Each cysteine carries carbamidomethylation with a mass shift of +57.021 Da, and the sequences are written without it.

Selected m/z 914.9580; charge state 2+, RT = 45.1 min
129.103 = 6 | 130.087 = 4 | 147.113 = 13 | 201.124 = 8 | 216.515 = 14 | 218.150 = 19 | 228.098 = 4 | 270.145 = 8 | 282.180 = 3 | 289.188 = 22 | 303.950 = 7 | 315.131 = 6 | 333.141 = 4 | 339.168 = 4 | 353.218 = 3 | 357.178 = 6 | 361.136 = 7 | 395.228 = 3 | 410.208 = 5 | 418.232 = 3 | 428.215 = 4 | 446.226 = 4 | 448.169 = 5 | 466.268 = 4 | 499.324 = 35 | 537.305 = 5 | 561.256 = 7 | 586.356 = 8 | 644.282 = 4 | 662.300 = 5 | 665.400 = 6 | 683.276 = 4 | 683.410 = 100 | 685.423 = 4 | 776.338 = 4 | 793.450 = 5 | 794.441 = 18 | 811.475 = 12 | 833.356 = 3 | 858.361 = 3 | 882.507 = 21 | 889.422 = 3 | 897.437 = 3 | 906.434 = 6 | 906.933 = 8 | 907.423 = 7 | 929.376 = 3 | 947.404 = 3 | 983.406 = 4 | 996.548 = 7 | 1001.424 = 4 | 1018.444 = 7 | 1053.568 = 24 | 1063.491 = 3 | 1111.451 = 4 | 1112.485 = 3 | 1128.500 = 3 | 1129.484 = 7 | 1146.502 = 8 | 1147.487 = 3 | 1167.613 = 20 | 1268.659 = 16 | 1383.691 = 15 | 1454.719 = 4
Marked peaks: 147.113 -> y1; 218.150 -> y2; 289.188 -> y3; 499.324 -> y5; 586.356 -> y6; 683.410 -> y7; 811.475 -> y8; 882.507 -> y9; 996.548 -> y10; 1053.568 -> y11; 1167.613 -> y12; 1268.659 -> y13; 1383.691 -> y14; 1454.719 -> y15; 201.124 -> b2; 446.226 -> b5; 561.256 -> b6; 662.300 -> b7; 776.338 -> b8; 833.356 -> b9; 947.404 -> b10; 1018.444 -> b11; 1146.502 -> b12; 129.103 -> y1-H2O; 130.087 -> y1-NH3; 665.400 -> y7-H2O; 793.450 -> y8-H2O; 794.441 -> y8-NH3; 270.145 -> b3-H2O; 357.178 -> b4-H2O; 428.215 -> b5-H2O; 1001.424 -> b11-NH3; 1128.500 -> b12-H2O; 1129.484 -> b12-NH3; 418.232 -> a5; 282.180 -> int PLA; 333.141 -> int SSSA; 353.218 -> int PLAA; 361.136 -> int SSAD; 395.228 -> int PSPL; 466.268 -> int PSPLA; 537.305 -> int PSPLAA
Peptide call: LSSSADTNGNAQPSPLAAK
Estimated confidence: 99%
Alternatives: -
Molecular formula: C75H125N23O30
Calculated mass: 1827.8963 Da
Mass error: +2.8 ppm
Share of listed intensity explained: 81%
From protein: Sorbin and SH3 domain-containing protein 1 (Sorbs1, Q62417)
Location: 83-101
Neutral mass: 1827.901 Da
Order not fixed by the main ion series: L1-S2, P15-L16

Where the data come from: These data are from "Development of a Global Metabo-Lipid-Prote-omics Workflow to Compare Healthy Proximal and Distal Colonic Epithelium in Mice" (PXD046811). Sample source (organism): Mus musculus. Experimental condition: genotype: wild type; health: healthy. Cleavage enzyme: trypsin. Instrument: Q Exactive HF-X; fragmentation: HCD.